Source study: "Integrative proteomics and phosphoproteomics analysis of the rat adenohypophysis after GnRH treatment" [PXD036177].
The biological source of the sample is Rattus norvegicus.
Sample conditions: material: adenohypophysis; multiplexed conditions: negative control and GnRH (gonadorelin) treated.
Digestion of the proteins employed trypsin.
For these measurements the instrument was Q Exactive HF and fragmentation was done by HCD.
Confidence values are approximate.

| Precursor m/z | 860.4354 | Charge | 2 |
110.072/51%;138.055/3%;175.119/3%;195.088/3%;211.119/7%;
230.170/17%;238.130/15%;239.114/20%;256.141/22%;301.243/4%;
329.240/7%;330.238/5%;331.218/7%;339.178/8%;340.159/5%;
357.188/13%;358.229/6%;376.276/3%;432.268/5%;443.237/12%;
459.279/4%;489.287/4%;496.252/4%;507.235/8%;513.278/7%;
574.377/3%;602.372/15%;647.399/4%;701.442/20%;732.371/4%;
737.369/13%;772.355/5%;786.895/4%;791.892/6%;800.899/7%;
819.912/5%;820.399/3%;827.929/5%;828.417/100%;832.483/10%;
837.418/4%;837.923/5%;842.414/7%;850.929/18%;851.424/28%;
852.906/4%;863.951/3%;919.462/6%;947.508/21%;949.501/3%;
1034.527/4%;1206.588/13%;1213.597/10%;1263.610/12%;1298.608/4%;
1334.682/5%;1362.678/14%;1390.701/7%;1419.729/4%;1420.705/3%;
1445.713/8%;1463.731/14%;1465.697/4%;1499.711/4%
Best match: (+229.16)-TTGIVMDSGDGVTHT 90%
Elemental formula: C68[13C]4H119N18[15N]O27S; Error: +12.5 ppm; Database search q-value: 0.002; Observed mass: 1718.856 Da; Specificity: one end was not made by the enzyme; Stretches of unproven order: S8-D10
Peak assignments: b1 (331.218), b2 (432.268), b3 (489.287), b4 (602.372), b5 (701.442), b6 (832.483), b7 (947.508), b10 (1206.588), b11 (1263.610), b12 (1362.678), b13 (1463.731), b14²⁺ (800.899), y2-H2O (239.114), y3-H2O (340.159), y5-H2O (496.252), b13-H2O (1445.713), b14-H2O²⁺ (791.892), a4 (574.377), a12 (1334.682), p-H2O²⁺ (851.424), imm H (110.072), tag ion (230.170)